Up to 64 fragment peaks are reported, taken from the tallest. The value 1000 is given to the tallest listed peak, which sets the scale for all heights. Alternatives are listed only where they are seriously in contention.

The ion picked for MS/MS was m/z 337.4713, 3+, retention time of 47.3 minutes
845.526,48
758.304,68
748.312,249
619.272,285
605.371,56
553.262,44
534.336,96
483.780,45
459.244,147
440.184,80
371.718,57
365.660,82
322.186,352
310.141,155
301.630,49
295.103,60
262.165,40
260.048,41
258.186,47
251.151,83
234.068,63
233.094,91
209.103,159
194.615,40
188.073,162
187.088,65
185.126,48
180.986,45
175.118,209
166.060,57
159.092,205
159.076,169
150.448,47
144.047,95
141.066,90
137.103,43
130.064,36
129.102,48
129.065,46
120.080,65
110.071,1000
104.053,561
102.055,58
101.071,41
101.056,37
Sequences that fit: {"MMEC(+57.02)HFR": 0.99}
Bond coverage: 6 of 6
From protein: Mitochondrial tRNA-specific 2-thiouridylase 1 (TRMU, O75648)
Residues: 326-332
Organism: Homo sapiens
Order not shown by the fragments: none
Peak identities: immonium E (102.055), immonium M (104.053), immonium H (110.071), immonium F (120.080), y1 (175.118), y4-17^2 (301.630), y4^2 (310.141), y2 (322.186), y5-18^2 (365.660), y6^2 (440.184), y3 (459.244), y4 (619.272), y5 (748.312)

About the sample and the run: The sample material stems from Homo sapiens. The sample: material: cultured cells; method: SILAC triplex (light, medium, heavy), Q Exactive HCD DDA; mixed cell types: embryonic stem cells, embryonic stem cell-derived MSC, bone marrow-derived MSC; extract: cytosolic protein fraction; fraction: 8. The proteins underwent trypsin digestion. Tandem mass spectra were obtained by HCD.